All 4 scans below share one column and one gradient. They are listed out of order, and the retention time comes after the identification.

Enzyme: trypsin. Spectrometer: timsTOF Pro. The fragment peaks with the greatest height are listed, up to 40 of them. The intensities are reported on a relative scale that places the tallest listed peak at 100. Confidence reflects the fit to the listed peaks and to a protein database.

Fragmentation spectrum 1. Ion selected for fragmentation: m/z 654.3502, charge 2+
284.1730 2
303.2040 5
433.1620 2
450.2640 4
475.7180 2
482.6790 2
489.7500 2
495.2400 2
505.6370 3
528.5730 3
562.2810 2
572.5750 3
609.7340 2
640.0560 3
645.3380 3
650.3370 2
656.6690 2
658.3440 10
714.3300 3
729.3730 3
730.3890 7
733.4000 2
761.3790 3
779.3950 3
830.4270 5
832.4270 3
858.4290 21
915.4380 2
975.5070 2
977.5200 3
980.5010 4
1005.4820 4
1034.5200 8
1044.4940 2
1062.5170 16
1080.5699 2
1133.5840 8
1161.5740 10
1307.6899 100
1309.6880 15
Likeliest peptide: TRASLEAEFGVK
Confidence: 0.99
Fragment assignments:
303.2040  y3+ +GVK
450.2640  y4+ +F
650.3370  y6+ +AE
779.3950  y7+ +E
658.3440  b6+
729.3730  b7+ +A
858.4290  b8+ +E
1005.4820  b9+ +F
1062.5170  b10+ +G
1161.5740  b11+ +V
562.2810  y5-NH3+
761.3790  y7-H2O+
1044.4940  b10-H2O+
830.4270  a8+
1034.5200  a10+
1133.5840  a11+
645.3380  precursor-H2O++
1307.6899  precursor+
Eluted at 35.5 min

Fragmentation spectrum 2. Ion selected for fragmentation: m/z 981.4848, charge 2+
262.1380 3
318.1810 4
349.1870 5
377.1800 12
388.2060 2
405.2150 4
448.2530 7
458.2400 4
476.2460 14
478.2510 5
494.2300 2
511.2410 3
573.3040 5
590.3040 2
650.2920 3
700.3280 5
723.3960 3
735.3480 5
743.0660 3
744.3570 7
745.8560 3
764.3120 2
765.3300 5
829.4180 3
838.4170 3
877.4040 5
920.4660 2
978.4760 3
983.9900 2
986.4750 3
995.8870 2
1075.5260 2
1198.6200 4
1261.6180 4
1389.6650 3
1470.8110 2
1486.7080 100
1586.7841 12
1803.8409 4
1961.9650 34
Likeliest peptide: ASAFVPQGEVVIDC[+57.0215]NIDK
Confidence: 0.99
Fragment assignments:
262.1380  y2+ +DK
764.3120  y6+
877.4040  y7+ +I
1075.5260  y9+ +VV
1261.6180  y11+ +GE
1389.6650  y12+ +Q
1486.7080  y13+ +P
377.1800  b4+
476.2460  b5+ +V
573.3040  b6+ +P
986.4750  b10+
1198.6200  b12+ +VI
735.3480  y13-NH3++
458.2400  b5-H2O+
349.1870  a4+
448.2530  a5+
318.1810  int. AFV
Eluted at 64.3 min

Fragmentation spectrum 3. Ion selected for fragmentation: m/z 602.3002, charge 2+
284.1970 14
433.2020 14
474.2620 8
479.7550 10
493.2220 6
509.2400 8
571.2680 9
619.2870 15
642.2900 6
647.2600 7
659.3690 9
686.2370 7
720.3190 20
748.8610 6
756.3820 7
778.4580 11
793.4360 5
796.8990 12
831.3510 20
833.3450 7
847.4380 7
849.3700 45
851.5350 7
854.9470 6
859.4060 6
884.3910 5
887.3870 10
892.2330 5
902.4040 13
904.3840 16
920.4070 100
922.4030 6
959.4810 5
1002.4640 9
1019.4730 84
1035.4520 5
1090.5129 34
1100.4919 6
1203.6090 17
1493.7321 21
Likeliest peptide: LAVAETWDNGK
Confidence: 0.99
Fragment assignments:
433.2020  y4+
619.2870  y5+ +W
849.3700  y7+ +ET
920.4070  y8+ +A
1019.4730  y9+ +V
1090.5129  y10+ +A
284.1970  b3+ +LAV
831.3510  y7-H2O+
902.4040  y8-H2O+
Eluted at 37.8 min

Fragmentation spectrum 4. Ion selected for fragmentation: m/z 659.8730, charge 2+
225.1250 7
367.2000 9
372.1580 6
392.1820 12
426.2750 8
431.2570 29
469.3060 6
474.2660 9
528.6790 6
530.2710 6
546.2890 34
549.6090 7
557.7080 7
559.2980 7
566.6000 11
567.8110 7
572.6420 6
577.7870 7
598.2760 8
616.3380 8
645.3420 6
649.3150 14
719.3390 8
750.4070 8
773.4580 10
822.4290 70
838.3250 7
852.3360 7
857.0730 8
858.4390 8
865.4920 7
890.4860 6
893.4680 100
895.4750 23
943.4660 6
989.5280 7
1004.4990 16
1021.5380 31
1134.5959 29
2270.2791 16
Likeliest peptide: ALLQAYLDQGVK
Confidence: 0.99
Fragment assignments:
431.2570  y4+
546.2890  y5+ +D
822.4290  y7+ +YL
893.4680  y8+ +A
1021.5380  y9+ +Q
1134.5959  y10+ +L
567.8110  y10++
426.2750  b4+
773.4580  b7+ +AYL
1004.4990  y9-NH3+
559.2980  y10-NH3++
392.1820  int. YLD
Eluted at 60.8 min